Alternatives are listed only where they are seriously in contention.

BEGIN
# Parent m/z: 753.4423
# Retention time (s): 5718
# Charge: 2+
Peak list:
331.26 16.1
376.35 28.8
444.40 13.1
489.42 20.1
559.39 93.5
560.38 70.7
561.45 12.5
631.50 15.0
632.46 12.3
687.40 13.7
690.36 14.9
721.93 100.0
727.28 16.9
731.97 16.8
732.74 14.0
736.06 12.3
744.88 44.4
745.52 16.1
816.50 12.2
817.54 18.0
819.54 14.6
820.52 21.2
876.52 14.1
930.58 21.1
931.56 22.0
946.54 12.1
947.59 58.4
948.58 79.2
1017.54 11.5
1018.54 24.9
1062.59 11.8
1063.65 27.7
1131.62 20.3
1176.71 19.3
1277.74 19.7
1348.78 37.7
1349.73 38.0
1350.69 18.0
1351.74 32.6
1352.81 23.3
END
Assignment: (+229.16)-TIDQGMAALK(+229.16)
Assignment confidence: very high, 99%
Monoisotopic mass: 1504.8689 Da
Mass error: +0.8 ppm
Explained intensity: 34%
Cleavages seen: 8 of 9
Species: Homo sapiens
Residues the ladder does not order: G5-M6
Peak annotations: 331.26 [b1], 376.35 [y1], 444.40 [b2], 489.42 [y2], 559.39 [b3], 631.50 [y4], 687.40 [b4], 744.88 [precursor-H2O++], 819.54 [y6], 930.58 [y7-NH3], 946.54 [b7], 947.59 [y7], 1017.54 [b8], 1062.59 [y8]

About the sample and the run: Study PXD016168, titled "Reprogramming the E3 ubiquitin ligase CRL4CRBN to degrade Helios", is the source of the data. Organism: Homo sapiens. Conditions of this sample: run type: fraction series; strain: Jurkat; material: cells; health: T-cell acute lymphoblastic leukemia cell line; time: 4 hours; tmt channels: vehicle (DMSO) x3, ALV1 1 µM, ALV2 1 µM; fraction: 7. The digesting enzyme was trypsin. Tandem mass spectra were obtained on Orbitrap Fusion Lumos by means of CID fragmentation. The fragment scans are low resolution (about ±0.5 m/z).